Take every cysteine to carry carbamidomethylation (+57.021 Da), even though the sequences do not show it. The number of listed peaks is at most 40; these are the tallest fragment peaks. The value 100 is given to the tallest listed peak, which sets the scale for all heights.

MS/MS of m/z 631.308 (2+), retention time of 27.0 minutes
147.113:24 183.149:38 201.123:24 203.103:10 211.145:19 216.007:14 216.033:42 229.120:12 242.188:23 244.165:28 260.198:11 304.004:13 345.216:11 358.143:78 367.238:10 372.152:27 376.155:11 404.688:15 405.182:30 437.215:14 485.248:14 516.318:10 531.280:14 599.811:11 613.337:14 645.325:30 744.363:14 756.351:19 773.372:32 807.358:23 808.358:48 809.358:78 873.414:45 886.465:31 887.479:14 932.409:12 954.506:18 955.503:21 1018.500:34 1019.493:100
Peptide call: EVM(ox)LQNGETPK
Confidence in the match: 0.99
Modifications: oxidation on M3
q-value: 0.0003
Taxon: Bos taurus
Neutral mass: 1260.601 Da
Residues the ladder does not order: E1-V2, G7-E8
Matched peaks:
  147.113 y1
  201.123 a2
  229.120 b2
  244.165 y2
  345.216 y3
  358.143 b3-H2O
  376.155 b3
  531.280 y5
  645.325 y6
  756.351 y7-NH3
  773.372 y7
  886.465 y8

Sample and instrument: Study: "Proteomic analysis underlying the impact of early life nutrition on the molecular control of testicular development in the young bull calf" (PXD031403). Organism: Bos taurus. Conditions of this sample: material: testes parenchyma. Digestion was done with trypsin. Mass spectrometer Q Exactive, fragmentation HCD.